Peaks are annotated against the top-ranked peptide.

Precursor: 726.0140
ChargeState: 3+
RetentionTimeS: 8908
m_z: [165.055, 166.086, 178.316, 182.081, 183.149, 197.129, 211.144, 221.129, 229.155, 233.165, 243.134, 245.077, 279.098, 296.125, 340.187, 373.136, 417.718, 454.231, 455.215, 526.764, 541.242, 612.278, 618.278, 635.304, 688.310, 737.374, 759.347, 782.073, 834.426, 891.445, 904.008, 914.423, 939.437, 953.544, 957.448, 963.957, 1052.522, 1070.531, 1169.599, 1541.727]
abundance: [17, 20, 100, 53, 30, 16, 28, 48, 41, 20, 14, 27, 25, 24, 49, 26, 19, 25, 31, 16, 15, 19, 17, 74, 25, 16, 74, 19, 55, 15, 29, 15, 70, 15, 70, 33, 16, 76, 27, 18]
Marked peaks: 182.081 (y1 +Y), 296.125 (y2 +N), 635.304 (y5 +PLE), 688.310 (b5), 759.347 (b6 +A), 957.448 (b8 +PT), 1070.531 (b9 +L), 1169.599 (b10 +V), 1541.727 (b13 +DEQ), 279.098 (y2-17), 618.278 (y5-17), 939.437 (b8-18), 1052.522 (b9-18), 183.149 (int. PL-28), 211.144 (int. PL), 243.134 (int. LE), 245.077 (int. DE), 340.187 (int. PLE), 373.136 (int. DEQ), 454.231 (int. PLEN), 541.242 (int. PQWE), 612.278 (int. PQWEA)
Plausible peptides:
  FPQWEAPTLVDEQPLENY [90%]
Mods: none | Calculated monoisotopic mass: 2175.0161 Da | Intensity explained: 60% | Backbone bonds with an ion: 8 of 17 | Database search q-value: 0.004 | Neutral mass: 2175.020 Da | Stretches of unproven order: F1-E5, P7-T8, D11-Q13, P14-E16

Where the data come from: Sample: Homo sapiens. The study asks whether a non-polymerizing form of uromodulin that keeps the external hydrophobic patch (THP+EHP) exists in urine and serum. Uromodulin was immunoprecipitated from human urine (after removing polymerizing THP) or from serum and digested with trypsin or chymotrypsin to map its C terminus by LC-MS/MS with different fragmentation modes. Sample details: method: Orbitrap Fusion Lumos, chymotrypsin digest, EThcD. The enzyme used for digestion was chymotrypsin. Precursor fragmentation: HCD.